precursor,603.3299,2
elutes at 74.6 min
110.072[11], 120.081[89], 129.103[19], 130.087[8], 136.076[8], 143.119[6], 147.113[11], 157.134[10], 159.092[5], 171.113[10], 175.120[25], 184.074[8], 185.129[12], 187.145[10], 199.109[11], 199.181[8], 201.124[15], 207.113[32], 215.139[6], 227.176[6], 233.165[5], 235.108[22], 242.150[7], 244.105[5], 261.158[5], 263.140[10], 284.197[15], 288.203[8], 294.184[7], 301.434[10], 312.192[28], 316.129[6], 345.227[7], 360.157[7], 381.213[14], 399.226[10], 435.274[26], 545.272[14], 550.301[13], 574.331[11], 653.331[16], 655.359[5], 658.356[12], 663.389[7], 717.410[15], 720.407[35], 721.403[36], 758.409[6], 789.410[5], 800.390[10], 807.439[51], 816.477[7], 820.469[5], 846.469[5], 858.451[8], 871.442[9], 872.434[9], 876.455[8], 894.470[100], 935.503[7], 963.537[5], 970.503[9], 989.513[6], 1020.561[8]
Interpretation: [Formyl]-GLLSSGLDFLR
Confidence: 85%
Also possible: something unlisted (confidence 15%)
Molecular formula: C54H88N14O17
Theoretical neutral mass: 1204.6452 Da
Mass error: +0.0 ppm
Bond coverage: 9 of 10
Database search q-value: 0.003
Organism: Danio rerio
Observed mass: 1204.645 Da
Stretches of unproven order: G1-L2
Labelled peaks:
Imm-F 120.08
a2 171.11
y1 175.12
b2 199.11
internal LL-CO 199.18
internal LS 201.12
internal LL 227.18
a3 284.20
y2 288.20
b3-H2O 294.18
b3 312.19
b4-H2O 381.21
b4 399.23
y3 435.27
y4 550.30
y5 663.39
y6 720.41
y7 807.44
y8-H2O 876.46
y8 894.47

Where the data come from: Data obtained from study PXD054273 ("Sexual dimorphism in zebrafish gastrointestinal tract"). Organism(s): Danio rerio. Recorded for this sample: material: gastrointestinal tract. Protease: trypsin. Which instrument and fragmentation? Q Exactive HF and HCD.